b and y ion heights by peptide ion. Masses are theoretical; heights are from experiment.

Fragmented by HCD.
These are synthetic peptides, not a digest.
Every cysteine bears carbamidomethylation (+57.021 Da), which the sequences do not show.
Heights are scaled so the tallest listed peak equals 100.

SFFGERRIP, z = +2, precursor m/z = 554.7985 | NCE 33
235.1077 | 100 "b_2",
271.1821 | 75 "y_4++",
364.2141 | 12 "y_6++",
382.1761 | 8 "b_3",
385.2558 | 29 "y_3",
437.7483 | 44 "y_7++",
511.2825 | 25 "y_8++",
541.3569 | 17 "y_4",
724.3413 | 40 "b_6",
727.4210 | 17 "y_6",
874.4894 | 21 "y_7"

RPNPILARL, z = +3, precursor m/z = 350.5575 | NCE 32
254.1611 | 18 "b_2",
288.2030 | 2 "y_2",
359.2401 | 45 "y_3",
368.2041 | 100 "b_3",
465.2568 | 3 "b_4",
472.3242 | 67 "y_4",
578.3409 | 3 "b_5",
585.4083 | 5 "y_5"

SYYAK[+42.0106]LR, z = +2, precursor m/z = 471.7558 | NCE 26
175.1190 | 4 "y_1",
251.1026 | 21 "b_2",
288.2030 | 5 "y_2",
346.7081 | 15 "y_5++",
414.1660 | 3 "b_3",
428.2398 | 3 "y_6++",
458.3085 | 14 "y_3",
529.3456 | 42 "y_4",
692.4090 | 100 "y_5"

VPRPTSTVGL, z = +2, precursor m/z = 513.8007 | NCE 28
132.1019 | 34 "y_1",
189.1234 | 79 "y_2",
197.1284 | 2 "b_2",
288.1918 | 12 "y_3",
353.2296 | 6 "b_3",
370.2085 | 15 "b_7++",
419.7427 | 7 "b_8++",
448.2534 | 11 "b_9++",
464.2665 | 17 "y_9++",
551.3300 | 4 "b_5",
638.3621 | 7 "b_6",
674.3719 | 4 "y_7",
739.4097 | 77 "b_7",
830.4730 | 5 "y_8",
838.4781 | 100 "b_8",
895.4996 | 38 "b_9",
927.5258 | 13 "y_9"

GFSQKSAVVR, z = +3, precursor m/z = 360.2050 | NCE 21
175.1190 | 3 "y_1",
187.1315 | 2 "y_3++",
205.0972 | 10 "b_2",
274.1874 | 11 "y_2",
330.2136 | 7 "y_6++",
373.2558 | 13 "y_3",
394.2429 | 3 "y_7++",
437.7589 | 100 "y_8++",
444.2929 | 8 "y_4",
511.2931 | 1 "y_9++",
531.3250 | 18 "y_5",
659.4199 | 13 "y_6",
706.3519 | 2 "b_7"

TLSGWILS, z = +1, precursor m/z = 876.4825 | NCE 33
215.1390 | 39 "b_2",
302.1711 | 23 "b_3",
359.1925 | 23 "b_4",
545.2719 | 100 "b_5",
658.3559 | 67 "b_6",
771.4399 | 17 "b_7"

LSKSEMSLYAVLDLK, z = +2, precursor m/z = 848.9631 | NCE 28
147.1128 | 27 "y_1",
201.1234 | 13 "b_2",
260.1969 | 73 "y_2",
329.2183 | 27 "b_3",
375.2238 | 33 "y_3",
416.2504 | 27 "b_4",
488.3079 | 40 "y_4",
545.2930 | 33 "b_5",
587.3763 | 27 "y_5",
658.4134 | 33 "y_6",
676.3334 | 33 "b_6",
719.3683 | 7 "b_13++",
748.9051 | 100 "y_13++",
763.3655 | 13 "b_7",
792.4211 | 53 "y_14++",
821.4767 | 33 "y_7",
876.4495 | 20 "b_8",
934.5608 | 20 "y_8",
1021.5928 | 67 "y_9",
1039.5128 | 13 "b_9",
1110.5499 | 20 "b_10",
1152.6333 | 53 "y_10",
1209.6184 | 20 "b_11",
1281.6759 | 33 "y_11",
1322.7024 | 13 "b_12",
1368.7079 | 93 "y_12",
1437.7294 | 27 "b_13"

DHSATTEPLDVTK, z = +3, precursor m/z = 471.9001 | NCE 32
147.1128 | 13 "y_1",
248.1605 | 24 "y_2",
253.0931 | 43 "b_2",
336.7000 | 54 "y_6++",
340.1252 | 20 "b_3",
347.2289 | 15 "y_3",
411.1623 | 20 "b_4",
462.2558 | 33 "y_4",
512.2100 | 15 "b_5",
575.3399 | 26 "y_5",
613.2576 | 11 "b_6",
672.3926 | 100 "y_6",
742.3002 | 8 "b_7",
801.4352 | 3 "y_7"

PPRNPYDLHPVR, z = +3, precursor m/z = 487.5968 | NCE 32
175.1190 | 29 "y_1",
186.1237 | 2 "y_3++",
233.1321 | 5 "b_4++",
254.6532 | 21 "y_4++",
274.1874 | 2 "y_2",
281.6584 | 4 "b_5++",
311.1952 | 15 "y_5++",
351.2139 | 2 "b_3",
363.1901 | 3 "b_6++",
368.7086 | 1 "y_6++",
371.2401 | 100 "y_3",
420.7036 | 35 "b_7++",
465.2568 | 7 "b_4",
477.2456 | 4 "b_8++",
498.7667 | 1 "y_8++",
508.2990 | 19 "y_4",
545.7751 | 8 "b_9++",
594.3015 | 2 "b_10++",
621.3831 | 15 "y_5",
633.8387 | 2 "y_10++",
682.3651 | 51 "y_11++",
725.3729 | 2 "b_6",
736.4100 | 12 "y_6",
840.3999 | 40 "b_7",
953.4839 | 18 "b_8",
996.5261 | 3 "y_8"

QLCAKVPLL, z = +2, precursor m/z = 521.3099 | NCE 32
132.1019 | 49 "y_1",
242.1499 | 20 "b_2",
245.1860 | 22 "y_2",
342.2387 | 100 "y_3",
399.2206 | 8 "b_7++",
400.7386 | 3 "y_7++",
402.1806 | 6 "b_3",
441.3072 | 14 "y_4",
455.7626 | 11 "b_8++",
473.2177 | 3 "b_4",
569.4021 | 11 "y_5",
601.3126 | 3 "b_5",
640.4392 | 14 "y_6",
700.3810 | 15 "b_6",
797.4338 | 5 "b_7",
800.4698 | 28 "y_7",
910.5179 | 6 "b_8"

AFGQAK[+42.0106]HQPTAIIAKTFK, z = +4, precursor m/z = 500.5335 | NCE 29
147.1128 | 11 "y_1",
219.1128 | 31 "b_2",
276.1343 | 2 "b_3",
294.1812 | 5 "y_2",
297.6841 | 2 "y_5++",
354.2262 | 13 "y_6++",
363.8937 | 2 "y_10+++",
395.2289 | 11 "y_3",
404.1928 | 2 "b_4",
410.7682 | 11 "y_7++",
446.2867 | 3 "y_8++",
508.9681 | 2 "y_13+++",
523.3239 | 15 "y_4",
532.6471 | 18 "y_14+++",
545.3370 | 24 "y_10++",
554.7803 | 3 "b_10++",
575.3333 | 5 "y_15+++",
590.2989 | 2 "b_11++",
594.3405 | 100 "y_16+++",
643.3633 | 13 "y_17+++",
677.8957 | 15 "y_12++",
707.4450 | 56 "y_6",
762.9485 | 13 "y_13++",
798.4670 | 39 "y_14++",
820.5291 | 27 "y_7",
891.0071 | 4 "y_16++",
891.5662 | 30 "y_8",
992.6139 | 8 "y_9",
1089.6666 | 15 "y_10"

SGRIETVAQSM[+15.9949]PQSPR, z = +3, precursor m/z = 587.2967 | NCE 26
272.1717 | 7 "y_2",
292.6612 | 20 "y_5++",
359.2037 | 10 "y_3",
366.1789 | 5 "y_6++",
372.2060 | 4 "b_7++",
407.7245 | 6 "b_8++",
409.6949 | 3 "y_7++",
471.7538 | 9 "b_9++",
473.7242 | 3 "y_8++",
487.2623 | 3 "y_4",
509.2427 | 4 "y_9++",
515.2698 | 11 "b_10++",
543.2885 | 3 "b_5",
584.3151 | 100 "y_5",
588.7875 | 3 "b_11++",
644.3362 | 10 "b_6",
731.3505 | 11 "y_6",
743.4046 | 29 "b_7",
814.4418 | 22 "b_8",
818.3825 | 27 "y_7",
942.5003 | 15 "b_9",
946.4411 | 9 "y_8",
1017.4782 | 3 "y_9",
1029.5323 | 4 "b_10",
1176.5677 | 6 "b_11"

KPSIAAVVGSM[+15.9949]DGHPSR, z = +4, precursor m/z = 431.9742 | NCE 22
175.1190 | 1 "y_1",
284.6763 | 2 "b_6++",
320.4715 | 1 "y_9+++",
334.2105 | 3 "b_7++",
353.4943 | 18 "y_10+++",
359.2037 | 15 "y_3",
408.1769 | 4 "y_7++",
451.6929 | 12 "y_8++",
480.2036 | 100 "y_9++",
496.2627 | 1 "y_4",
497.3082 | 6 "b_5",
529.7378 | 53 "y_10++",
553.2841 | 4 "y_5",
568.3453 | 46 "b_6",
579.2720 | 4 "y_11++",
667.4138 | 49 "b_7",
668.3110 | 3 "y_6"